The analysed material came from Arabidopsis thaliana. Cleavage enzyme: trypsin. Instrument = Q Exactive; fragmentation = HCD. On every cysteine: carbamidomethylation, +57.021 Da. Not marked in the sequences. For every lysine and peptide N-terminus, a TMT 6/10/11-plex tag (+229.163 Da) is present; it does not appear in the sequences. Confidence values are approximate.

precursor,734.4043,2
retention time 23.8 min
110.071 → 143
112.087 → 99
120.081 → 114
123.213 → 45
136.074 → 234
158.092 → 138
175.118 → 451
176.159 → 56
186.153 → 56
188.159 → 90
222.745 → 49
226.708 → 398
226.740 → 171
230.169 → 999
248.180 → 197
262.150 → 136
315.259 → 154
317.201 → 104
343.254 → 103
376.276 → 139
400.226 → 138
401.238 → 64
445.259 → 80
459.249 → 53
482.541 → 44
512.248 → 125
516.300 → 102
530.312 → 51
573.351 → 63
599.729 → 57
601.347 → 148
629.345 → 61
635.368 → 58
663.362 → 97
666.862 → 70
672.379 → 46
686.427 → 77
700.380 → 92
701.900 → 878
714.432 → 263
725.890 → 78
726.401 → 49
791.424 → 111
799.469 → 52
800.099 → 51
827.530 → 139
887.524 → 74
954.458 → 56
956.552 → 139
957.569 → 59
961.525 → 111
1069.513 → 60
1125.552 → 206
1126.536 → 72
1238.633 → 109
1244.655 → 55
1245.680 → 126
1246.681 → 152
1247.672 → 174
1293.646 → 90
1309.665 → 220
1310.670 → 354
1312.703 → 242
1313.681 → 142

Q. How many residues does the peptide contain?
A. The peptide has 12 residues.

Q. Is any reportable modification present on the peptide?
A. None to report.

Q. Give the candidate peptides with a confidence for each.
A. LGGGSLIEYSSR (prob. 99%)

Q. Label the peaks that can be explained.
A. 112.087 is R-NH3 immonium | 136.074 is Y immonium | 158.092 is y1-NH3 | 175.118 is y1 | 230.169 is cleaved tag | 262.150 is y2 | 315.259 is a1 | 343.254 is b1 | 512.248 is y4 | 573.351 is a5 | 601.347 is b5 | 714.432 is b6 | 725.890 is p-NH3++ | 726.401 is p-NH3++ M+1 | 827.530 is b7 | 956.552 is b8 | 957.569 is b8 M+1 | 1125.552 is y11

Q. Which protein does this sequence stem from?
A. FAD synthase (C24_LOCUS21036, A0A5S9Y1A7), residues 416 to 427 (shared; other genes: 1).

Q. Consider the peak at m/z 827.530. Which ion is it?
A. That peak, m/z 827.530, is b7: the first 7 residues (LGGGSLI), charge 1+.

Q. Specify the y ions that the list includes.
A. y1, y2, y4 and y11.